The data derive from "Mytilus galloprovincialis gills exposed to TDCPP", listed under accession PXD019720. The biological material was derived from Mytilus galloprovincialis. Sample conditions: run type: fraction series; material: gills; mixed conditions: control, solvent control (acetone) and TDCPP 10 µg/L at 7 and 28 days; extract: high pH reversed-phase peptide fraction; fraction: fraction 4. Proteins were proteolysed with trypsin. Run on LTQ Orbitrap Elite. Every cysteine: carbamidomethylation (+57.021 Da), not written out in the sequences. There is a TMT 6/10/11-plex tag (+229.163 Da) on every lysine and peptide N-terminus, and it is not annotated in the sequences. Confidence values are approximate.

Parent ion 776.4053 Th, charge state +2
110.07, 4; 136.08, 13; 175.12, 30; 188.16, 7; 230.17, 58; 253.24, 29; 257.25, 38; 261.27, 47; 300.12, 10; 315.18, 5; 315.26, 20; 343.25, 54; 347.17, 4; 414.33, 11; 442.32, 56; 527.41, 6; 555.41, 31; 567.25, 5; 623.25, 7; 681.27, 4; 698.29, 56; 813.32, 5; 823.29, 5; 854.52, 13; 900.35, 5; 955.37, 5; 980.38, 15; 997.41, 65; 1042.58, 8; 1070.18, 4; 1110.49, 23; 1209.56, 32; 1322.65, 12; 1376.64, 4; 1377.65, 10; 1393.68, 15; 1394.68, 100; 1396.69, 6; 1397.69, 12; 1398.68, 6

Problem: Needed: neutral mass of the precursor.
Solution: Evaluating 2 × (m/z − 1.00728) gives 1550.796 Da.

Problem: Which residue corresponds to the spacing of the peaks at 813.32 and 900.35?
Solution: The spacing of 87.03 matches serine (S), whose residue mass is 87.03.

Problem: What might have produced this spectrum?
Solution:
1) LVIPSDMGYGDR - 0.99

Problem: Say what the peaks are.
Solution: y1 at 175.12, y3 at 347.17, y5 at 567.25, y6 at 698.29, y7 at 813.32, y8 at 900.35, y9 at 997.41, y10 at 1110.49, y11 at 1209.56, b1 at 343.25, b2 at 442.32, b3 at 555.41, b6 at 854.52, b8 at 1042.58, y6-NH3 at 681.27, y9-NH3 at 980.38, a1 at 315.26, a2 at 414.33, a3 at 527.41, internal PSD at 300.12, imm Y at 136.08, cleaved tag at 230.17

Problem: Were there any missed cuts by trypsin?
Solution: Zero missed sites.

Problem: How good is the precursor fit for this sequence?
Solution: Calculated m/z: 776.4056; error: -0.3 ppm.